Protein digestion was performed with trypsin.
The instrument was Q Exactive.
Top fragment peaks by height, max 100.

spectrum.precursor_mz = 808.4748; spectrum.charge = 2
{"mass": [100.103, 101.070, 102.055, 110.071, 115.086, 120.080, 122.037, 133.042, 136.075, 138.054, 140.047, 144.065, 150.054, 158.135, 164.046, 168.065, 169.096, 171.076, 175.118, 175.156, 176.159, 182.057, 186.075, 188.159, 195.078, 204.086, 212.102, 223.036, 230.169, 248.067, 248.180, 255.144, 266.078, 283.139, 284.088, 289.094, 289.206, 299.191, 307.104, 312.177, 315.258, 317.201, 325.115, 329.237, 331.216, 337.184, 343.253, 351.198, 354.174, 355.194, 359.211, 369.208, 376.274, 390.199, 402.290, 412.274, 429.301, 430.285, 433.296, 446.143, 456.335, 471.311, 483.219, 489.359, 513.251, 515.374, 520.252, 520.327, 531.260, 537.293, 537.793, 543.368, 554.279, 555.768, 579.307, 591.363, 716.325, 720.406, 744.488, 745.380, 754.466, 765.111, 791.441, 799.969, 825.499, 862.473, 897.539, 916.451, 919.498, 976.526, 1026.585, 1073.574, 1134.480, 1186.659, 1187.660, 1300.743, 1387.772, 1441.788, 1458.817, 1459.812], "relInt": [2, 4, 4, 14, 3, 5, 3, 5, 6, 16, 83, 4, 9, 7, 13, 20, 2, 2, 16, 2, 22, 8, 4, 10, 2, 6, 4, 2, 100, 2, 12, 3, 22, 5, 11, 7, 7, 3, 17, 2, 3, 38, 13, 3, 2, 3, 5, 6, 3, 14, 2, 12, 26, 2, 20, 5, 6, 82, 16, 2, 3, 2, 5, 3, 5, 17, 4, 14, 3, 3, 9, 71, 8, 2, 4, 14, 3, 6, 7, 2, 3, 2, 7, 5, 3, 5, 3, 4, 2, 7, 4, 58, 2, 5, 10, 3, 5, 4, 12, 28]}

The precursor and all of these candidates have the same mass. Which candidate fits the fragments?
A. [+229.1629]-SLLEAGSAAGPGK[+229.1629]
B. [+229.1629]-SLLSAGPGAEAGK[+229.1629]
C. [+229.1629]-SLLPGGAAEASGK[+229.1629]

[+229.1629]-SLLPGGAAEASGK[+229.1629], labeled C. Per candidate, the matched b and y ions number 8 for A, 8 for B and 17 for C.

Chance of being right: 0.99
Peak labels:
| m/z | ion |
|---|---|
| 102.06 | immonium E |
| 212.10 | int. PGG |
| 230.17 | cleaved tag |
| 283.14 | int. PGGA |
| 289.21 | a1 |
| 317.20 | b1 |
| 354.17 | int. PGGAA |
| 376.27 | y1 |
| 402.29 | a2 |
| 412.27 | b2-H2O |
| 430.29 | b2 |
| 433.30 | y2 |
| 483.22 | int. PGGAAE |
| 515.37 | a3 |
| 520.33 | y3 |
| 537.29 | y10++ |
| 543.37 | b3 |
| 591.36 | y4 |
| 720.41 | y5 |
| 754.47 | b6 |
| 791.44 | y6 |
| 825.50 | b7 |
| 862.47 | y7 |
| 919.50 | y8 |
| 976.53 | y9 |
| 1073.57 | y10 |
| 1186.66 | y11 |